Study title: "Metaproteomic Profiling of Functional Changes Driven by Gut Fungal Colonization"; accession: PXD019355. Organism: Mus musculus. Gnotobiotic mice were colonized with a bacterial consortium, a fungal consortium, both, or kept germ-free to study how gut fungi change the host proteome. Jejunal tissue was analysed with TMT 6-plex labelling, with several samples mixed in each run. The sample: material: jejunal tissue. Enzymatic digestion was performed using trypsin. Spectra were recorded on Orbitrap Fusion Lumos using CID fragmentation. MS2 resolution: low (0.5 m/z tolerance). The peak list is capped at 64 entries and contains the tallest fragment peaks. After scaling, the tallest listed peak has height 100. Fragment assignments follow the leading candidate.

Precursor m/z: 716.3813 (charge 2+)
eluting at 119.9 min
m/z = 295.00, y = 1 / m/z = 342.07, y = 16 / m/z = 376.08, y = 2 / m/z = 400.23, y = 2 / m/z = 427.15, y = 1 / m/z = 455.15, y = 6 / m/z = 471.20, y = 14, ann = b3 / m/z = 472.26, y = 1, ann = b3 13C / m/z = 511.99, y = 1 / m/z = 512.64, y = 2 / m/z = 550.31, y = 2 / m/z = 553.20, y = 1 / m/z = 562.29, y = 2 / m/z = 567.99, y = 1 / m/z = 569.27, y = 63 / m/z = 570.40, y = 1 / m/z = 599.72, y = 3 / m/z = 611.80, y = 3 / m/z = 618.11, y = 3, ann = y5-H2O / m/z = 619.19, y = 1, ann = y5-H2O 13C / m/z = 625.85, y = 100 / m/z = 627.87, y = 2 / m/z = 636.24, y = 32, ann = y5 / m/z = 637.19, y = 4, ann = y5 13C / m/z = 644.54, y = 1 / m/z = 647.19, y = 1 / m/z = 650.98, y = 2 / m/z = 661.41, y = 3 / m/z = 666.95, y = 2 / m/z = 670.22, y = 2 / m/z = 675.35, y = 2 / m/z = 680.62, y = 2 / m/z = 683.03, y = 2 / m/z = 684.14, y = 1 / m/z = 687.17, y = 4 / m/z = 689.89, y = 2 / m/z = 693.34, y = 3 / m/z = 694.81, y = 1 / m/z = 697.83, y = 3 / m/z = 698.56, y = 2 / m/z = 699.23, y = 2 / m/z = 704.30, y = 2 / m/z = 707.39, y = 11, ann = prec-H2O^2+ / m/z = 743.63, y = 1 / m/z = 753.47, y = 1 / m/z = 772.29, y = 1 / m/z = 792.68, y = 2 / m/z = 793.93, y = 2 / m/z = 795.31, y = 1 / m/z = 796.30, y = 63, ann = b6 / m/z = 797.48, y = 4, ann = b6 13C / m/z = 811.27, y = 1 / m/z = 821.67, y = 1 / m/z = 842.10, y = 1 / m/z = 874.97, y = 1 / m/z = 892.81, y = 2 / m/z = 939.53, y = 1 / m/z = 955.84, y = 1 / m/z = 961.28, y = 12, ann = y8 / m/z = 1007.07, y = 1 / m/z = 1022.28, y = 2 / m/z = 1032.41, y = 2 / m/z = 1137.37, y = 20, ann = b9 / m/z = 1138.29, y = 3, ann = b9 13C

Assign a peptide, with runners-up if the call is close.
#1 [+229.1629]-GLAPDLPEDLY, confident

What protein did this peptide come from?
Small ribosomal subunit protein uS15 (Rps13, P62301), residues 79 to 89.